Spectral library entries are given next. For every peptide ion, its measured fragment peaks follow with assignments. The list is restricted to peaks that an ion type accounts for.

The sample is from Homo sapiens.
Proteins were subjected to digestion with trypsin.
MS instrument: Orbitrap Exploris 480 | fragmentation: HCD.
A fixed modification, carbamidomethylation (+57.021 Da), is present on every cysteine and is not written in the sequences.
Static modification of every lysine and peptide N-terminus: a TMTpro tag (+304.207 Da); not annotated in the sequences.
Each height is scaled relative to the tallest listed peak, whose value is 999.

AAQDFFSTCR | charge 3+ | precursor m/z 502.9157
112.087	29	imm(R-NH3)
120.081	999	imm(F)
158.092	53	y1-NH3
175.119	273	y1
235.107	48	internal FS
244.092	14	internal QD
262.085	18	internal TC
305.214	49	intact tag
318.123	82	y2-NH3
335.149	24	y2
348.256	42	a1
376.251	281	b1
419.171	21	y3-NH3
419.293	24	a2
436.197	57	y3
447.288	235	b2
506.201	18	y4-NH3
523.229	267	y4
575.347	63	b3
652.287	21	y5-H2O
670.297	213	y5
673.347	41	b4-NH3
690.373	271	b4
817.365	42	y6
837.442	23	b5
932.393	25	y7
Estimated confidence: 99%

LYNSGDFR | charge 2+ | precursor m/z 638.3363
112.087	48	imm(R-NH3)
120.081	180	imm(F)
136.076	77	imm(Y)
157.108	15	y1-H2O
158.092	99	y1-NH3
175.119	267	y1
202.082	13	internal NS
260.088	27	internal SGD
278.114	26	internal YN
304.176	14	y2-H2O
305.161	102	y2-NH3
305.214	92	intact tag
322.187	999	y2
374.131	18	internal NSGD
390.303	63	a1
418.298	120	b1
420.188	20	y3-NH3
494.235	16	y4
581.268	23	y5
581.361	64	b2
678.283	31	y6-NH3
695.311	23	y6
695.404	37	b3
858.373	47	y7
937.466	15	b6-NH3
954.486	84	b6
Estimated confidence: 99%

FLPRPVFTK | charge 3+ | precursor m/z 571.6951
112.087	179	imm(R-NH3)
120.081	506	imm(F)
305.215	470	intact tag
409.764	214	b4(2+)
424.288	220	a1
451.320	467	y1
452.283	999	b1
537.373	135	a2
552.368	478	y2
565.367	997	b2
699.436	477	y3
801.495	440	b4-NH3
895.557	387	y5
Estimated confidence: 99%

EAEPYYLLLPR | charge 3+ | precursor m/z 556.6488
136.076	869	imm(Y)
158.092	40	y1-NH3
175.119	186	y1
183.149	31	internal LP-CO
199.107	19	internal EP-CO
199.180	70	internal LL-CO
211.144	22	internal LP
227.102	49	internal EP
227.175	64	internal LL
233.128	226	internal PY-CO
249.160	91	internal YL-CO
255.145	314	y2-NH3
261.123	92	internal PY
272.172	216	y2
277.155	113	internal YL
299.139	19	internal YY-CO
305.214	75	intact tag
327.133	26	internal YY
368.229	48	y3-NH3
385.256	186	y3
390.239	59	internal YLL
406.262	33	a1
424.187	40	internal PYY
434.257	301	b1
440.217	27	internal YYL
477.299	57	a2
487.284	23	b2-H2O
498.340	426	y4
505.294	362	b2
537.270	22	internal PYYL
606.341	164	a3
611.424	370	y5
616.326	40	b3-H2O
634.336	999	b3
731.388	68	b4
774.487	386	y6
866.458	108	a5
876.437	26	b5-H2O
894.452	207	b5
937.550	123	y7
1034.604	71	y8
1057.515	27	b6
Estimated confidence: 99%

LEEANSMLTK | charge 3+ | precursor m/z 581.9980
174.087	44	internal NS-CO
184.072	149	internal NS-H2O
186.087	135	internal AN
191.085	55	internal SM-CO
202.082	122	internal NS
219.080	48	internal SM
305.214	275	intact tag
390.304	92	a1
418.298	363	b1
451.320	709	y1
519.347	47	a2
534.357	44	y2-H2O
547.341	476	b2
552.367	999	y2
647.441	77	y3-H2O
648.389	80	a3
658.374	68	b3-H2O
665.452	449	y3
676.383	905	b3
719.425	75	a4
729.409	52	b4-H2O
747.420	669	b4
833.469	45	a5
861.464	345	b5
920.499	63	a6
930.485	292	b6-H2O
948.495	256	b6
Estimated confidence: 99%

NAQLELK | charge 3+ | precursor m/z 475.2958
305.214	264	intact tag
419.257	714	b1
451.320	999	y1
462.299	103	a2
490.295	475	b2
564.404	423	y2
601.328	47	b3-NH3
618.353	757	b3
675.436	147	y3-H2O
693.446	119	y3
731.437	88	b4
860.479	91	b5
Estimated confidence: 99%